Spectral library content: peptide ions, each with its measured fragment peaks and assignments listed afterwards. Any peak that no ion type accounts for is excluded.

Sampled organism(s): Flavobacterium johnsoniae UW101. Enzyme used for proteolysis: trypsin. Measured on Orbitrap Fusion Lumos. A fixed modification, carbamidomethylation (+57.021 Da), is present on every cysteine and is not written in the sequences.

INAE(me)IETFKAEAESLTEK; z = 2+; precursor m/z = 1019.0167
186.086, int 8 <internal NA> | 200.138, int 8 <a2> | 211.106, int 11 <b2-NH3> |
215.101, int 14 <internal AE(me)> | 228.133, int 69 <b2> | 231.096, int 6 <internal ET> |
243.132, int 9 <internal IE> | 258.143, int 18 <y2-H2O> | 276.153, int 13 <y2> |
299.170, int 100 <b3> | 329.144, int 35 <internal NAE(me)> | 377.201, int 28 <y3> |
400.216, int 7 <internal KAEA> | 414.233, int 17 <a4> | 425.201, int 12 <b4-NH3> |
442.227, int 34 <b4> | 490.284, int 11 <y4> | 577.315, int 25 <y5> |
706.354, int 10 <y6> | 732.859, int 7 <y13-H2O++> | 777.391, int 29 <y7> |
888.422, int 17 <y8-H2O> | 905.449, int 55 <y16++> | 959.468, int 8 <y9-H2O> |
977.473, int 48 <y9> | 1087.548, int 7 <y10-H2O> | 1088.535, int 10 <y10-NH3> |
1105.568, int 27 <y10> | 1131.600, int 7 <b10> | 1252.629, int 21 <y11> |
1353.677, int 22 <y12> | 1464.713, int 12 <y13-H2O> | 1482.717, int 29 <y13> |
1595.802, int 12 <y14>
Certainty: 0.90